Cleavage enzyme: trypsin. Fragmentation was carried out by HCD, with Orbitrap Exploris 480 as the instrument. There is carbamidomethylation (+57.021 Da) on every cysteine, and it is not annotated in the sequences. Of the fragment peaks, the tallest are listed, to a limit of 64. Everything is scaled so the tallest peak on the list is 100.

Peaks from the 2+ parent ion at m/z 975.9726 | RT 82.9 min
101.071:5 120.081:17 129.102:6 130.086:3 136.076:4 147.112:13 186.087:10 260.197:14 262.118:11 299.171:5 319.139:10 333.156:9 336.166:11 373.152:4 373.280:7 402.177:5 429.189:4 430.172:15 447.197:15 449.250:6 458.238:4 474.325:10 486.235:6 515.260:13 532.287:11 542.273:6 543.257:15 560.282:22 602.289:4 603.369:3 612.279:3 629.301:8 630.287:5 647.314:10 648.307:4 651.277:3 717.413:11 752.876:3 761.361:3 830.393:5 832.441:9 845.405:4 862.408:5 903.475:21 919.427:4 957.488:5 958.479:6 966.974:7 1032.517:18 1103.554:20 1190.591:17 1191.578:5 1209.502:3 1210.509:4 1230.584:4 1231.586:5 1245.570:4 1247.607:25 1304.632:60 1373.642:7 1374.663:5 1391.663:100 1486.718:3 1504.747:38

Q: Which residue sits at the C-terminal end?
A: Lysine [K].

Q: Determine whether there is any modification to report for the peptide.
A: No.

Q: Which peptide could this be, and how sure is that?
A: GGFGQLSGGSAEADNETIIK - 0.99

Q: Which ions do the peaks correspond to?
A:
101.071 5 immonium Q
120.081 17 immonium F
129.102 6 y1-H2O
130.086 3 y1-NH3
136.076 4 ?
147.112 13 y1
186.087 10 GQ internal
260.197 14 y2
262.118 11 b3
299.171 5 GQL internal
319.139 10 b4
333.156 9 FGQ internal
336.166 11 ?
373.152 4 ?
373.280 7 y3
402.177 5 ?
429.189 4 b5-H2O
430.172 15 b5-NH3
447.197 15 b5
449.250 6 ?
458.238 4 ?
474.325 10 y4
486.235 6 ?
515.260 13 ?
532.287 11 a6
542.273 6 b6-H2O
543.257 15 b6-NH3
560.282 22 b6
602.289 4 ?
603.369 3 y5
612.279 3 ?
629.301 8 b7-H2O
630.287 5 b7-NH3
647.314 10 b7
648.307 4 ?
651.277 3 ?
717.413 11 y6
752.876 3 y15++
761.361 3 b9
830.393 5 ?
832.441 9 y7
845.405 4 ?
862.408 5 ?
903.475 21 y8
919.427 4 b11
957.488 5 ?
958.479 6 ?
966.974 7 precursor-H2O++
1032.517 18 y9
1103.554 20 y10
1190.591 17 y11
1191.578 5 ?
1209.502 3 ?
1210.509 4 ?
1230.584 4 y12-NH3
1231.586 5 y12-NH3 isotope
1245.570 4 ?
1247.607 25 y12
1304.632 60 y13
1373.642 7 y14-H2O
1374.663 5 ?
1391.663 100 y14
1486.718 3 ?
1504.747 38 y15

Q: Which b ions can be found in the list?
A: b3, b4, b5, b6, b7, b9 and b11.

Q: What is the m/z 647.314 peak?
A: The ion observed at m/z 647.314 is b7. It represents the first 7 residues (GGFGQLS), charge 1+.

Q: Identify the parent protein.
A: Homoserine dehydrogenase (hom2, Q1M9E6, Rhizobium johnstonii), residues 69 to 88; number of other genes with the same peptide: 6.